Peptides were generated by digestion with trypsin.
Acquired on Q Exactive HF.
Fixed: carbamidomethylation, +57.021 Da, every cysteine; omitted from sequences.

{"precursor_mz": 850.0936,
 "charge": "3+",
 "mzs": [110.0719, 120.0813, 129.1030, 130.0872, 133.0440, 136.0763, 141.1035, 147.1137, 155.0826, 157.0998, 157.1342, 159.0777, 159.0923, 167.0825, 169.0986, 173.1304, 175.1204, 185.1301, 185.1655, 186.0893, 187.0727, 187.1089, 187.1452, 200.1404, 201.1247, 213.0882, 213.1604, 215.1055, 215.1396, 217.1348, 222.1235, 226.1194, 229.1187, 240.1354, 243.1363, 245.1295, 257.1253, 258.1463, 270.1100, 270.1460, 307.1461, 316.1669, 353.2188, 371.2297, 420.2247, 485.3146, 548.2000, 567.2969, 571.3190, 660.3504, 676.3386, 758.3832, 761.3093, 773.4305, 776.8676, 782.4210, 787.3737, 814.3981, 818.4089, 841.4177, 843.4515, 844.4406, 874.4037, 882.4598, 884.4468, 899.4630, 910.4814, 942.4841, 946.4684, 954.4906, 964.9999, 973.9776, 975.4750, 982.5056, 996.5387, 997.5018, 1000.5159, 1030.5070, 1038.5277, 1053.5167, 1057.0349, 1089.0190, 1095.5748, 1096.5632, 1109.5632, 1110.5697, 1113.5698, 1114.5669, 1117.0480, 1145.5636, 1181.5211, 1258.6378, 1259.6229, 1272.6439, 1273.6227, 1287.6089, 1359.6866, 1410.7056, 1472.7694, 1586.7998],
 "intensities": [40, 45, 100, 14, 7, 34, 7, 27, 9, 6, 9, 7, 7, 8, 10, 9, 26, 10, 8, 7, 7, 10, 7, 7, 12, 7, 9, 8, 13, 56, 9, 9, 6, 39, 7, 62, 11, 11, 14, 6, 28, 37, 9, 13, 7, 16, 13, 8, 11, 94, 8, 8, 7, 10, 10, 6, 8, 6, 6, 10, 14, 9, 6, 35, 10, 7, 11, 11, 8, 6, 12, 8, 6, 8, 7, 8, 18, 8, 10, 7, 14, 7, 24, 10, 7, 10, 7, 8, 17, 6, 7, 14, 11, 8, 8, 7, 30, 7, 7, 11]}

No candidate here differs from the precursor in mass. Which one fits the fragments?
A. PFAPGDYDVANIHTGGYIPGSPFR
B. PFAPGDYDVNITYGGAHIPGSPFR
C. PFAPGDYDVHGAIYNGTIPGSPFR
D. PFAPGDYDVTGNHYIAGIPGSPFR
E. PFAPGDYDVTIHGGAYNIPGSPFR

B

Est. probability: 0.90
Fragment annotation: 660.3504 [y6] | 245.1295 [b2] | 217.1348 [a2] | 120.0813 [imm(F)] | 110.0719 [imm(H)] | 316.1669 [b3] | 136.0763 [imm(Y)] | 1359.6866 [y13] | 175.1204 [y1] | 1095.5748 [y11] | 1117.0480 [y21(2+)] | 843.4515 [y16(2+)] | 1258.6378 [y12] | 270.1100 [internal PGD] | 548.2000 [internal PGDYD] | 910.4814 [y8] | 1586.7998 [y15] | 773.4305 [y7] | 226.1194 [internal APG] | 982.5056 [y18(2+)] | 973.9776 [y18-NH3(2+)] | 1472.7694 [y14] | 186.0893 [internal GGA]